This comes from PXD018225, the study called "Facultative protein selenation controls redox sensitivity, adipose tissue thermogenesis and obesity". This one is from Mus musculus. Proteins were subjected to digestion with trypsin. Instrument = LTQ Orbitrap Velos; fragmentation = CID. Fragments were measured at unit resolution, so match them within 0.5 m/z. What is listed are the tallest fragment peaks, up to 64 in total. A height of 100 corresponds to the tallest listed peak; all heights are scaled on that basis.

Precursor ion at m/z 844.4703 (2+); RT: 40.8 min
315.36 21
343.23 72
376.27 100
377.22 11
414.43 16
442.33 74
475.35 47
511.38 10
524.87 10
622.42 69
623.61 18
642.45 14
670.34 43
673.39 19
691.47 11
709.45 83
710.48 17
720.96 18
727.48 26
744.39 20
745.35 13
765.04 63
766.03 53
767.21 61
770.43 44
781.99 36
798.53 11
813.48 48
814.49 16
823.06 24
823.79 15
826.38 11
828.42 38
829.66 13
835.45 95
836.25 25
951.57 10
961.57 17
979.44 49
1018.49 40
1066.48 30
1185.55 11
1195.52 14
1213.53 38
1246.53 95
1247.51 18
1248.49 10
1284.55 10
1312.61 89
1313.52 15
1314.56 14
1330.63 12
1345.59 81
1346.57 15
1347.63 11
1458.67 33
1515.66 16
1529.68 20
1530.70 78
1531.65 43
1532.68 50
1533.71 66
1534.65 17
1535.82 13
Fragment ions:
y1 +K[TMT6plex]	376.27
y2 +V	475.35
y3 +F	622.42
y4 +S	709.45
y6 +DH	961.57
y7 +G	1018.49
y8 +C[Nethylmaleimide]	1246.53
y9 +V	1345.59
y9²⁺	673.39
b1 +[TMT6plex]-L	343.23
b2 +V	442.33
b3 +C[Nethylmaleimide]	670.34
b4 +G	727.48
b6 +DH	979.44
b7 +S	1066.48
b8 +F	1213.53
b9 +V	1312.61
y4-H2O	691.47
b8-H2O	1195.52
a1	315.36
a2	414.43
a3	642.45
a8	1185.55
parent-H2O²⁺	835.45
y1 iso1	377.22
y3 iso1	623.61
y4 iso1	710.48
y8 iso1	1247.51
b9 iso1	1313.52
y9 iso1	1346.57
Rank 1: [TMT6plex]-LVC[Nethylmaleimide]GDHSFVK[TMT6plex], firm, 99%
Mass error: +5.4 ppm
Matched intensity: 57%
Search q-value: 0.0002